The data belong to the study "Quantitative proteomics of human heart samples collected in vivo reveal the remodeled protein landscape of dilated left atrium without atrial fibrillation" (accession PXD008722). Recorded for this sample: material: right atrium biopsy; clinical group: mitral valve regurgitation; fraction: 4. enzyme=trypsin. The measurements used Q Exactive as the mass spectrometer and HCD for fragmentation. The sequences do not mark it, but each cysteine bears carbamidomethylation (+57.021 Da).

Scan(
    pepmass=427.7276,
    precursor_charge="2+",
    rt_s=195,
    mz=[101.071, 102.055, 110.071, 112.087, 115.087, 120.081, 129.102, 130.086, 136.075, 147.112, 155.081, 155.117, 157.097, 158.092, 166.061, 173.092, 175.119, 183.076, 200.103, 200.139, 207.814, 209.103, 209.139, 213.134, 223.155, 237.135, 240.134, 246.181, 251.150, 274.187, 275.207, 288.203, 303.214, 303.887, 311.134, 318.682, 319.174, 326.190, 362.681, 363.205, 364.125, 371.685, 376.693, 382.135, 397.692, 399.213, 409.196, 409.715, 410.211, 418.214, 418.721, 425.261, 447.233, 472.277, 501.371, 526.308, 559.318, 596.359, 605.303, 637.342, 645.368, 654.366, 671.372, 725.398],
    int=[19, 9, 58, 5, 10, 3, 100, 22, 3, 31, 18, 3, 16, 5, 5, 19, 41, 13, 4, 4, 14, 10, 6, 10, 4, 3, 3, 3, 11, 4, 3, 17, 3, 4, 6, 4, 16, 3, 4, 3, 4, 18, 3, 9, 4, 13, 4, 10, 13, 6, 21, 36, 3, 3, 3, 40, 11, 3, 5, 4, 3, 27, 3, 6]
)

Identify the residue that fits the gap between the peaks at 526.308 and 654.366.
The spacing of 128.058 matches glutamine (Q), whose residue mass is 128.059.

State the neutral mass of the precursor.
853.441 Da, found by subtracting 1.00728 from the m/z and multiplying the difference by 2.

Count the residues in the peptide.
Residues: 7.

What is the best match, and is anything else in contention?
EAQTHIR
Probability correct: 0.99

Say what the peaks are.
imm(Q) = 101.071, a1 = 102.055, imm(H) = 110.071, imm(R-NH3) = 112.087, y1-NH3 = 158.092, a2 = 173.092, y1 = 175.119, b2-H2O = 183.076, internal-AQ = 200.103, internal-HI-CO = 223.155, internal-HI = 251.150, y2 = 288.203, b3-H2O = 311.134, y5-H2O++ = 318.682, y5-NH3++ = 319.174, y6++ = 363.205, p-H2O++ = 418.721, y3 = 425.261, y4 = 526.308, y5-NH3 = 637.342, y5 = 654.366, y6 = 725.398

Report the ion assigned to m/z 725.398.
m/z 725.398: y6, the last 6 residues (AQTHIR), charge 1+.

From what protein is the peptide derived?
Dehydrogenase/reductase SDR family member 11 (DHRS11, Q6UWP2), residues 186 to 192.

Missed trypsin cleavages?
No missed sites.

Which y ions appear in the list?
y1, y2, y3, y4, y5 and y6.